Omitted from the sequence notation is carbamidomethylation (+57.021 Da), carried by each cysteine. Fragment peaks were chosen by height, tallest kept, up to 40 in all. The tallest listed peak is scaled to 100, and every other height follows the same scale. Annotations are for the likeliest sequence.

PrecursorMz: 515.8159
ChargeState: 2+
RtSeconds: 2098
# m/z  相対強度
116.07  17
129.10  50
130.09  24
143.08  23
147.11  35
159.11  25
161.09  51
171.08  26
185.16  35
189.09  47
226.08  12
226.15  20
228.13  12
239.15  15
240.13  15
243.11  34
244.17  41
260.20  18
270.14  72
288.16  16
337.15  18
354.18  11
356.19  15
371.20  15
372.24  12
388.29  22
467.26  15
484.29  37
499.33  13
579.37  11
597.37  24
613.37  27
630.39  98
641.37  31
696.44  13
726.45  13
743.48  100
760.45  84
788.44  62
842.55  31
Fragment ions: 147.11: y1 +K; 260.20: y2 +L; 388.29: y3 +K; 630.39: y5 +NQ; 743.48: y6 +I; 372.24: y6²⁺; 842.55: y7 +V; 189.09: b2 +TS; 288.16: b3 +V; 129.10: y1-H2O; 130.09: y1-NH3; 499.33: y4-NH3; 613.37: y5-NH3; 726.45: y6-NH3; 171.08: b2-H2O; 270.14: b3-H2O; 161.09: a2; 228.13: internal IN; 243.11: internal NQ; 356.19: internal INQ; 371.20: internal NQK; 484.29: internal INQK
Proposed peptide: TSVINQKLK (very high, 99%)
Modifications: none; Molecular formula: C45H83N13O14; Share of listed intensity explained: 62%; Protein match: L-lactate dehydrogenase B chain (LDHB, P07195); Location: 302-310; Taxon: Homo sapiens; Measured neutral mass: 1029.617 Da

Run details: Species of origin: Homo sapiens. Precursors were fragmented using HCD.